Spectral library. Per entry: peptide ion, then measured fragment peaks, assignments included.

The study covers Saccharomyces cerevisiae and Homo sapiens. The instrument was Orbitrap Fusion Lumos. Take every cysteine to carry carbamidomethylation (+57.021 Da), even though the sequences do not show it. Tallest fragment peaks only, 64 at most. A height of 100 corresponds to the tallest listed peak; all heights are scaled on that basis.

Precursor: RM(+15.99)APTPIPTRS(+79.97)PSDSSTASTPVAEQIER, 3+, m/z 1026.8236
175.119 18 y1
178.271 69
204.087 5
537.317 5
545.307 11 y4
569.315 8 b10^2+
571.829 27
573.283 5 b5
603.827 42 b11-98^2+
719.423 8 b7-64
721.383 20
730.887 5
753.382 18 b14-98^2+
755.425 4 a7
762.388 4
770.373 11
783.421 15 b7
802.371 16 b14^2+
920.458 5
929.468 8
938.474 4
941.508 33 y8
952.493 6
958.157 6
961.154 7
963.502 9
967.165 32
972.836 100
978.453 11
978.838 24
982.824 5
984.835 5
988.160 18
991.150 5
993.828 5
994.167 89 precursor-98^3+
999.495 8
999.824 24
1005.495 44 precursor-64^3+
1005.829 98 precursor-64^3+ M+1
1015.159 6
1020.824 14 precursor-18^3+
1042.553 7 y9
1099.542 5 y21-98^2+
1129.590 10 y10
1187.105 5
1189.604 4
1200.628 8 y11
1205.111 7
1282.636 4 b25-98^2+
1299.616 4
1301.674 6 y12
1353.159 4
1372.194 4
1388.700 13 y13
1402.210 5
1412.693 5 y27-98^2+
1451.694 6
1457.719 4 y14-18
1475.737 58 y14
1590.747 7
1756.850 5 y17-18
1774.852 40 y17
1844.899 4
Probability correct: 98%

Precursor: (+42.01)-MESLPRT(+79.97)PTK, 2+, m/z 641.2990
118.653 3
118.670 3
120.985 3
126.882 3
129.102 16 y1-18
130.086 4 y1-17
136.061 11
136.522 3
138.222 3
146.063 10 a1
147.113 11 y1
150.774 4
152.056 17
152.422 3
159.836 3
173.128 5
174.058 15 b1
178.275 7
193.705 4
199.071 10 internal-ES-18
217.082 4 internal-ES
242.769 4
303.101 23 b2
312.050 6
330.060 5
345.214 17 y3
362.139 8 a3
372.123 41 b3-18
390.133 24 b3
403.500 5
426.134 7
444.141 5
485.207 11 b4-18
490.249 6 y8^2+
496.778 7
505.784 14 y9-98^2+
545.769 5 y9-18^2+
546.788 5
583.304 6
592.312 100 precursor-98^2+
601.315 6
632.293 7 precursor-18^2+
638.301 5
664.323 5 y5-18
681.404 69 y6-98
699.418 6
761.366 7 y6-18
779.380 35 y6
794.488 8 y7-98
839.405 17 b7-98
840.828 5
881.520 17 y8-98
979.494 8 y8
1010.562 7 y9-98
1108.540 8 y9
1117.467 7 b9-18
Probability correct: 98%